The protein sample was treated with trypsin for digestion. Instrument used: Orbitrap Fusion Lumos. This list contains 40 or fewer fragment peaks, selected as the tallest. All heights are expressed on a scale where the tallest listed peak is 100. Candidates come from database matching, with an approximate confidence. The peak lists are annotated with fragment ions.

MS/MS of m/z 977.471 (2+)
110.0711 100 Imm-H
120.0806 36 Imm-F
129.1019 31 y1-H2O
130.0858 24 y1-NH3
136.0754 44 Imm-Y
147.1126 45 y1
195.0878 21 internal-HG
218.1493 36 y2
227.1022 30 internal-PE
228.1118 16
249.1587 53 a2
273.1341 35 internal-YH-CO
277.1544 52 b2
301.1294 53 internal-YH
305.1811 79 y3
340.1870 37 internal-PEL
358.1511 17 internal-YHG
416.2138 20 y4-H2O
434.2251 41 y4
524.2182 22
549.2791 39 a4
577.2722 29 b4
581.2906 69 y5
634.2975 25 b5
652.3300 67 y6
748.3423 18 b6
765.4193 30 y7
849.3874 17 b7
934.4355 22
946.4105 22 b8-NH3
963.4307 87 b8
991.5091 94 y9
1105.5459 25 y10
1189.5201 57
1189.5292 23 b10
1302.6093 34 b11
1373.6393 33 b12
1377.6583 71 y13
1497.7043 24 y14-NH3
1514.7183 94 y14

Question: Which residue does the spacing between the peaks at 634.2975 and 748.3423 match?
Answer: Gap 114.0448: asparagine (N), residue mass 114.0429.

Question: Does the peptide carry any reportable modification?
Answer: No modification to report.

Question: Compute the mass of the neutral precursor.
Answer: With 1.00728 as the proton mass, (m/z − 1.00728) × 2 = 1952.927 Da.

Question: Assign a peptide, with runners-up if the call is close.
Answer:
* YLYHGNTNPELAFESAK, confident

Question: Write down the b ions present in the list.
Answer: b2, b4, b5, b6, b7, b8, b10, b11 and b12.

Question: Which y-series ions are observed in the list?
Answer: y1, y2, y3, y4, y5, y6, y7, y9, y10, y13 and y14.